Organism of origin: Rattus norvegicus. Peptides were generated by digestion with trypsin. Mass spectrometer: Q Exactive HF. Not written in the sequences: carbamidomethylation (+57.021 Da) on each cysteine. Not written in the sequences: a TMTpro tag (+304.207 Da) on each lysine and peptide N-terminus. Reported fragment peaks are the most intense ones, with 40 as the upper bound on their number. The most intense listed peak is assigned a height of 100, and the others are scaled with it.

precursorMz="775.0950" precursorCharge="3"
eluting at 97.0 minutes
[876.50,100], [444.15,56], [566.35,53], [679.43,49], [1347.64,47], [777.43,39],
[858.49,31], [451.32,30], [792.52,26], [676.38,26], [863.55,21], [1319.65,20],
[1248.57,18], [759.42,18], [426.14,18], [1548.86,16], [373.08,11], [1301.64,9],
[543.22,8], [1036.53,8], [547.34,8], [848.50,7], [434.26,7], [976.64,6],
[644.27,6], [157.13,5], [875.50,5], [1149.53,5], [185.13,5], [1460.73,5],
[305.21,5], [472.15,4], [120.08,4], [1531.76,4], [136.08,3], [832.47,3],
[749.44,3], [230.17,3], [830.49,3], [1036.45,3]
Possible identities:
1. ELETVCN[Ammonia-loss]DVLALLDK | 75%
Measured neutral mass: 2322.263 Da
Annotated peaks: y1 (451.32) | y2 (566.35) | y3 (679.43) | y4 (792.52) | y5 (863.55) | y6 (976.64) | b1 (434.26) | b2 (547.34) | b3 (676.38) | b4 (777.43) | b5 (876.50) | b6 (1036.53) | b8 (1248.57) | b9 (1347.64) | b10 (1460.73) | b11 (1531.76) | b4-18 (759.42) | b5-18 (858.49) | a4 (749.44) | a5 (848.50) | a9 (1319.65) | LA-28 internal (157.13) | LA internal (185.13) | CN[Ammonia-loss]D internal (373.08) | VCN[Ammonia-loss]D internal (472.15) | tag ion (305.21)